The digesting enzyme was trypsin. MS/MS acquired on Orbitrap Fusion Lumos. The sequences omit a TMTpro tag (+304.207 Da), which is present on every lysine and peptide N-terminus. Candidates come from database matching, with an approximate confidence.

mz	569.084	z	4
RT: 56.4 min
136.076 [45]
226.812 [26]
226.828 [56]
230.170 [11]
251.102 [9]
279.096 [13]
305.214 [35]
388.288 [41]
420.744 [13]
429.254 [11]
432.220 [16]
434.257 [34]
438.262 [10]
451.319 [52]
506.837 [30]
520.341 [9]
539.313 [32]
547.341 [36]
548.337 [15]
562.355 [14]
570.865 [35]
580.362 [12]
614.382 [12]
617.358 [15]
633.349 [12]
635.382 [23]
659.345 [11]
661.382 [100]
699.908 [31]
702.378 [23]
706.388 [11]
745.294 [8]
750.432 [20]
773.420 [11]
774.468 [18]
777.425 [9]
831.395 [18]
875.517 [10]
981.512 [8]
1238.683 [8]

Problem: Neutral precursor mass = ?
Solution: 2272.307 Da, i.e. (m/z − 1.00728) × 4.

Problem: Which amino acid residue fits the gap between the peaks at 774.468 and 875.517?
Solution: Difference 101.049, in line with threonine (T) (residue mass 101.048).

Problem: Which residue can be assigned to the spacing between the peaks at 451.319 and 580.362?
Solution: The gap comes to 129.043. The residue that fits is glutamate (E), residue mass 129.043.

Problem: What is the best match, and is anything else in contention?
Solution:
1. ELNLTEEQKEK, near certain

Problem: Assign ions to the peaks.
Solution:
y1 451.319
y2 580.362
y3 2+ 506.837
y4 2+ 570.865
y5 2+ 635.382
y6 2+ 699.908
y7 2+ 750.432
b1 434.257
b2 547.341
b3 661.382
b4 774.468
b5 875.517
y2-H2O 562.355
intact tag 305.214

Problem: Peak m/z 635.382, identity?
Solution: The identity of the m/z 635.382 peak is y5 2+: the last 5 residues (EQKEK), charge 2+.

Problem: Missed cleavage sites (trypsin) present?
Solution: 1, after K9.